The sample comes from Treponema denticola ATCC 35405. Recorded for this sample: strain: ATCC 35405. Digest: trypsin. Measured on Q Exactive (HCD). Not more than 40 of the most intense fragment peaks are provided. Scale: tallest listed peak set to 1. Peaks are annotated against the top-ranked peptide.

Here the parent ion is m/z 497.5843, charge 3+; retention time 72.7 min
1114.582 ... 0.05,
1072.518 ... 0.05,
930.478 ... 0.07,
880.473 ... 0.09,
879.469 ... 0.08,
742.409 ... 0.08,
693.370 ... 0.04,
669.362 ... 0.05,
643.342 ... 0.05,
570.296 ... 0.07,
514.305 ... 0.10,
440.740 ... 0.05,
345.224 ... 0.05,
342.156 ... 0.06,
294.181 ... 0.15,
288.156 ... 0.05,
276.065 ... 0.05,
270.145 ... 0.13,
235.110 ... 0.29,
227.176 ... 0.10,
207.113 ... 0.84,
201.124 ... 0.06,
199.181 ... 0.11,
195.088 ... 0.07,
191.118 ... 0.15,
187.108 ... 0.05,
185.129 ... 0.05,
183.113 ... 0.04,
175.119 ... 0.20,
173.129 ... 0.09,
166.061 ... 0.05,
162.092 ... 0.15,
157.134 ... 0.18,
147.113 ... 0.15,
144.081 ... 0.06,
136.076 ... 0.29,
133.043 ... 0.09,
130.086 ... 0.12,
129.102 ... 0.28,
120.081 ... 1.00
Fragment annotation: 147.11 y1, 294.18 y2, 570.30 y4, 669.36 y5, 1072.52 y8, 235.11 b2, 129.10 y1-H2O, 130.09 y1-NH3, 207.11 a2, 157.13 int. AL-CO, 185.13 int. AL, 276.07 int. C[+57.0215]D, 120.08 Imm-F, 133.04 Imm-C(cam)
Top hit: SFALC[+57.0215]DKVFEFK
Assignment confidence: secure, 99%
Backbone bonds with an ion: 6 of 11; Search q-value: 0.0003; Source protein: ABC transporter, ATP-binding/permease protein (TDE_0691, Q73PV5); Protein positions: 515-526; Neutral mass: 1489.731 Da
Probably co-isolated: LSSLIIIMPHHVEPLER (4+), giving 175.12 y1, 201.12 b2, 288.16 b3, 643.34 y5, 742.41 y6, 879.47 y7